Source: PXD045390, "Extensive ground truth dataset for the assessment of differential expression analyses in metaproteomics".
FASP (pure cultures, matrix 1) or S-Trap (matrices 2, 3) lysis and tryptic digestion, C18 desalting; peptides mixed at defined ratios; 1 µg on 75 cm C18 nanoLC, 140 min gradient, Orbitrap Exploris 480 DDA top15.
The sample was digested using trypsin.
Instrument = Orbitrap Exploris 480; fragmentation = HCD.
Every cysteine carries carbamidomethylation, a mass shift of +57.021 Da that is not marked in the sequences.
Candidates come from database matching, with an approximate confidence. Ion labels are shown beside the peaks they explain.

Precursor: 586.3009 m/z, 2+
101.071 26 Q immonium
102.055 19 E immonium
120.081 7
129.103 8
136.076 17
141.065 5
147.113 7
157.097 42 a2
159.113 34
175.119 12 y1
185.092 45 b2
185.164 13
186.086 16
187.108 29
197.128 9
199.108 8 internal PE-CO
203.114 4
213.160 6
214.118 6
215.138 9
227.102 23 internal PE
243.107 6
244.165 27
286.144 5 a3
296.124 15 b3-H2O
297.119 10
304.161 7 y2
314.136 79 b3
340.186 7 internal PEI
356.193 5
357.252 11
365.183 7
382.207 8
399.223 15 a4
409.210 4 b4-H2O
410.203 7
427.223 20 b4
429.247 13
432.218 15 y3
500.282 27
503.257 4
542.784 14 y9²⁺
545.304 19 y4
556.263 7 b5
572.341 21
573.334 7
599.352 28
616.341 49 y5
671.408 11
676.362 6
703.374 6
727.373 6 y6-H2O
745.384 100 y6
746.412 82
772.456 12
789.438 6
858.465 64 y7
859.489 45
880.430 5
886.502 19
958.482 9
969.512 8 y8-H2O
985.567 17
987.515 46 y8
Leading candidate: SPEIEALQER
P(correct): 0.99
Modifications: none | Chemical formula: C49H82N14O19 | Calculated mass: 1170.5881 Da | Precursor error: -0.7 ppm | Share of listed intensity explained: 54% | Bonds covered: 9 of 9 | From protein: Ferric uptake regulation protein (fur, O07315) | Taxon: Rhizobium leguminosarum | Precursor neutral mass: 1170.587 Da
Likely also present: SVVNTVGGTPLK [z=2] - 147.113: y1 | 187.108: b2 | 357.252: y3 | 572.341: y6 | 671.408: y7 | 772.456: y8 | 886.502: y9 | 985.567: y10